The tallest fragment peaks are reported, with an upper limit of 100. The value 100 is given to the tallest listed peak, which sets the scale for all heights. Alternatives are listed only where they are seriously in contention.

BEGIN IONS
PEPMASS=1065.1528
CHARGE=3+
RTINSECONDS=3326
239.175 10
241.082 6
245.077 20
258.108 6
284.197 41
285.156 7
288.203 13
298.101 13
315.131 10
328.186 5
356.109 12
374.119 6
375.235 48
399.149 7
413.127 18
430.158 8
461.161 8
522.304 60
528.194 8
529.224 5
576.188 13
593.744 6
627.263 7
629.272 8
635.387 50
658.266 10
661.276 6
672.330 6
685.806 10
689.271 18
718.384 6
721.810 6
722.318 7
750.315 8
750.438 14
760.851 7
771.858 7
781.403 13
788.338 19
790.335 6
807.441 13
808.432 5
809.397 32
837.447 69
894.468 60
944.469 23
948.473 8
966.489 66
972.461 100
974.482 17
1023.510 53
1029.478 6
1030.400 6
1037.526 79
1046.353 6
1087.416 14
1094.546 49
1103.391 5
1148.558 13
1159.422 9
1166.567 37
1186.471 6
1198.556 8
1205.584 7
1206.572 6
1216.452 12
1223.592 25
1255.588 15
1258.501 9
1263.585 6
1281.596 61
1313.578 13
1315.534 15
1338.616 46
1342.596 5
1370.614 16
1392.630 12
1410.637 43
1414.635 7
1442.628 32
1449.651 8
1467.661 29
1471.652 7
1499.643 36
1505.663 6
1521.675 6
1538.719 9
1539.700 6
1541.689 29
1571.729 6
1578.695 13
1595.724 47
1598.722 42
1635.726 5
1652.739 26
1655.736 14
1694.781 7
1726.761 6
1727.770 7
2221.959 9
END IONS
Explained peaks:
288.20	y2 +IR
375.24	y3 +S
522.30	y4 +F
635.39	y5 +I
837.45	y7 +SD
966.49	y8 +E
1037.53	y9 +A
1166.57	y10 +E
1281.60	y11 +D
1410.64	y12 +E
1595.72	y14 +GQ
1694.78	y15 +V
2221.96	y19
284.20	b3 +ALV
809.40	b7
972.46	b8 +Y
1198.56	b10 +PE
1370.61	b11 +D(cam)
685.81	b11²⁺
1499.64	b12 +E
1598.72	b13 +V
1655.74	b14 +G
948.47	y8-H2O
1148.56	y10-H2O
1263.59	y11-H2O
1392.63	y12-H2O
1521.68	y13-NH3
760.85	y13-H2O²⁺
1578.70	y14-NH3
781.40	a7
944.47	a8
1471.65	a12
245.08	int. ED
258.11	int. QE
285.16	int. VGQ
315.13	int. GQE
328.19	int. VLD
356.11	int. EDE-H2O
374.12	int. EDE
399.15	int. PED(cam)
430.16	int. GQED
461.16	int. C(cam)HY
528.19	int. PED(cam)E
576.19	int. DC(cam)HY
627.26	int. PED(cam)EV
Rank 1: ALVLDC(cam)HYPED(cam)EVGQEDEAESDIFSIR (confidence 0.35) or ALVLDC(cam)HYPE(cam)DEVGQEDEAESDIFSIR (confidence 0.20) or ALVLDC(cam)HYPEDE(cam)VGQEDEAESDIFSIR (confidence 0.10) or ALVLDC(cam)HYPEDEVGQE(cam)DEAESDIFSIR (confidence 0.05)
The doubt is over which residue is modified.
Observed mass: 3192.437 Da

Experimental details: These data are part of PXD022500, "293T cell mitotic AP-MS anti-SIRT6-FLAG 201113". The sample was taken from Homo sapiens. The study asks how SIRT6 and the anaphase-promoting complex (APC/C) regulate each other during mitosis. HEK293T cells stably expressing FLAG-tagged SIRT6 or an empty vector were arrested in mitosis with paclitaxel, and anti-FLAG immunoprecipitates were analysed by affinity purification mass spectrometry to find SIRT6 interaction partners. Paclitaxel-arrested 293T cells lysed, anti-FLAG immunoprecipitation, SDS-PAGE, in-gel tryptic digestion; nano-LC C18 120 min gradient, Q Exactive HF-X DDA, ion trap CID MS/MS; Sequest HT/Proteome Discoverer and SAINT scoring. The sample: strain: HEK293T; material: cells; treatment: paclitaxel (mitotic arrest); time: mitosis; medium: DMEM with 10% fetal bovine serum; extract: anti-FLAG immunoprecipitation, in-gel digest. For digestion, trypsin was used. The fragmentation method was HCD.